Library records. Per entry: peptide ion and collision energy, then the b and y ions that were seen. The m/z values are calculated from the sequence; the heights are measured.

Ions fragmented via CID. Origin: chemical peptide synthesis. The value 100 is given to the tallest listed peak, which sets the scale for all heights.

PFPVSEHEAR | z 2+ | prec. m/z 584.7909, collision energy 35
245.128/10 b_2
246.156/5 y_2
342.181/1 b_3
375.199/1 y_3
441.250/2 b_4
462.730/100 y_8^2
512.258/4 y_4
528.282/2 b_5
536.265/8 y_9^2
641.300/2 y_5
728.332/9 y_6
827.401/3 y_7
923.426/5 b_8
924.453/54 y_8
994.463/2 b_9

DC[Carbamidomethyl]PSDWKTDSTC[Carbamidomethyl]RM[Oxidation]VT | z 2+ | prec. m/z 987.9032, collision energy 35
460.150/3 b_4
575.177/5 b_5
596.732/1 b_10^2
682.301/2 y_5
700.818/13 y_11^2
758.332/4 y_12^2
761.256/7 b_6
783.349/3 y_6
801.848/2 y_13^2
805.322/2 b_13^2
850.374/36 y_14^2
870.381/24 y_7
878.840/5 b_14^2
889.351/6 b_7
928.374/25 b_15^2
930.390/100 y_15^2
1086.455/13 y_9
1105.426/13 b_9
1192.458/1 b_10
1214.550/7 y_10
1400.630/17 y_11
1699.741/1 y_14

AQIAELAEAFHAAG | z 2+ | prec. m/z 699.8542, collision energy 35
200.103/1 b_2
313.187/4 b_3
355.172/12 y_4
384.224/3 b_4
502.241/11 y_5
513.267/6 b_5
573.278/18 y_6
591.301/10 b_11^2
600.306/8 y_12^2
626.351/45 b_6
662.338/100 b_13^2
664.336/2 y_13^2
773.358/20 y_8
826.430/17 b_8
886.442/12 y_9
897.468/12 b_9
1015.484/10 y_10
1044.536/19 b_10
1086.521/16 y_11
1181.595/8 b_11
1199.605/10 y_12
1252.632/2 b_12

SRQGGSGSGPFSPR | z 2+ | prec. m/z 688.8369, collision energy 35
244.140/40 b_2
272.172/24 y_2
315.651/1 b_7^2
359.204/19 y_3
372.199/12 b_3
374.193/1 y_7^2
387.678/3 b_9^2
429.220/7 b_4
436.204/2 b_10^2
446.220/3 y_9^2
474.730/3 y_10^2
486.242/12 b_5
503.241/6 y_11^2
506.272/7 y_4
509.739/4 b_11^2
553.255/6 b_12^2
573.274/17 b_6
601.781/14 b_13^2
603.325/41 y_5
630.295/19 b_7
645.321/25 y_13^2
660.346/83 y_6
717.327/12 b_8
747.378/21 y_7
774.349/28 b_9
804.400/41 y_8
871.402/4 b_10
891.432/32 y_9
948.453/27 y_10
1005.475/100 y_11
1018.470/47 b_11
1105.502/80 b_12
1133.533/86 y_12
1202.555/9 b_13